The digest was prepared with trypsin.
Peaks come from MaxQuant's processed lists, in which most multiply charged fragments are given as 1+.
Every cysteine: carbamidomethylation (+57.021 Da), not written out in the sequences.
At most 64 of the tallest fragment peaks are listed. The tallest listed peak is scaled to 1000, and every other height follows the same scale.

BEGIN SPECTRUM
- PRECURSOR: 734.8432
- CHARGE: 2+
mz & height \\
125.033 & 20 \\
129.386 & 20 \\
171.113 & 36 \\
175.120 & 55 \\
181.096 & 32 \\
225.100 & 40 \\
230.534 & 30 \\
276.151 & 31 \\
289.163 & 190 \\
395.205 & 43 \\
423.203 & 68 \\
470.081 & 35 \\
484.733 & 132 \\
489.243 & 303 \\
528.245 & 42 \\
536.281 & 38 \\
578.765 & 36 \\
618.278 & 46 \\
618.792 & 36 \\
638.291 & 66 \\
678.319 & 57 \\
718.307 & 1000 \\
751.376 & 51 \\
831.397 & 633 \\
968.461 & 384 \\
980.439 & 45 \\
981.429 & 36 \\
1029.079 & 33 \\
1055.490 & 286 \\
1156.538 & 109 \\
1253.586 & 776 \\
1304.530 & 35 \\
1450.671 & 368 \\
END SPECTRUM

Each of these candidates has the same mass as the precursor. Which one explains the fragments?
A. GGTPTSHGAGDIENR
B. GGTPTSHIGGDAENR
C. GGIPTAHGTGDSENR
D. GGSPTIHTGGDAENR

Chosen: B (GGTPTSHIGGDAENR). Count the b and y ions that match: 11 for A, 14 for B, 2 for C and 6 for D.

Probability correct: 99%
Peaks accounted for: y7 = 718.307, y12 = 1253.586, y8 = 831.397, y9 = 968.461, y4 = 489.243, y10 = 1055.490, y2 = 289.163, y9^2+ = 484.733, y11 = 1156.538, int(PTSH) = 423.203, b7 = 638.291, y1 = 175.120, b8 = 751.376, b11 = 980.439, int(SHIG) = 395.205, y10^2+ = 528.245, int(SH) = 225.100, int(PTSHI) = 536.281, y12-17^2+ = 618.792, int(IG) = 171.113